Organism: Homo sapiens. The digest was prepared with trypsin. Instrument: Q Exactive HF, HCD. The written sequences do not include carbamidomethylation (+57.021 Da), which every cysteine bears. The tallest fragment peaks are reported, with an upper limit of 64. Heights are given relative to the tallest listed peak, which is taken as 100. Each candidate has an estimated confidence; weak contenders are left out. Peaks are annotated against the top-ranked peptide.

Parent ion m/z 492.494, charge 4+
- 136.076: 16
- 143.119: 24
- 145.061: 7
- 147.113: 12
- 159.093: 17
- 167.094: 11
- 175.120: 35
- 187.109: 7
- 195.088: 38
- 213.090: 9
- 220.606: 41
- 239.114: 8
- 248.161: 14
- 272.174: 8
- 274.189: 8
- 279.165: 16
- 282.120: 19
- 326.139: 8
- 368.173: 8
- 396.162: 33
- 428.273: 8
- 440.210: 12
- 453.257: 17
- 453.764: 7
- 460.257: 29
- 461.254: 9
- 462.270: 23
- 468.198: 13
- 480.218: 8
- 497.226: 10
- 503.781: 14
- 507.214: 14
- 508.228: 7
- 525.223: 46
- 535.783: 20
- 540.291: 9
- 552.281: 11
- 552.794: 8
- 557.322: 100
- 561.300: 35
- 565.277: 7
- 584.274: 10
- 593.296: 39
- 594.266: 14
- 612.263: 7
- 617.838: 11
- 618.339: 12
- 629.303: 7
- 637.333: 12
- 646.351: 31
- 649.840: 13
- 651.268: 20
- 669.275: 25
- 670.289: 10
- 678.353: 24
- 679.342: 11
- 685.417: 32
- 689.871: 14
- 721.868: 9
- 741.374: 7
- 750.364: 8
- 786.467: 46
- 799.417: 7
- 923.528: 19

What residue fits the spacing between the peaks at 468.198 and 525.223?
They sit 57.025 apart, and that matches glycine (G) (residue mass 57.021).

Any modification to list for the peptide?
Yes, the peptide bears oxidation on M10.

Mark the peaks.
m/z 175.12: y1
m/z 274.19: y2
m/z 557.32: y4
m/z 279.17: y4++
m/z 685.42: y5
m/z 786.47: y6
m/z 923.53: y7
m/z 462.27: y7++
m/z 535.78: y8++
m/z 593.30: y9++
m/z 649.84: y10++
m/z 678.35: y11++
m/z 721.87: y12++
m/z 195.09: b2
m/z 282.12: b3
m/z 468.20: b4
m/z 525.22: b5
m/z 612.26: b6
m/z 669.28: b7
m/z 540.29: y4-NH3
m/z 453.26: y7-H2O++
m/z 503.78: y8-CH4SO++
m/z 561.30: y9-CH4SO++
m/z 617.84: y10-CH4SO++
m/z 646.35: y11-CH4SO++
m/z 689.87: y12-CH4SO++
m/z 741.37: y13-H2O++
m/z 507.21: b5-H2O
m/z 651.27: b7-H2O
m/z 326.14: b7-H2O++
m/z 167.09: a2
m/z 440.21: a4
m/z 497.23: a5
m/z 145.06: internal-GS
m/z 239.11: internal-HT
m/z 159.09: imm(W)
m/z 618.34: y10-CH4SO++ 13C

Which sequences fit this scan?
  HGSWGSGLDM(ox)HTKPWVR 99%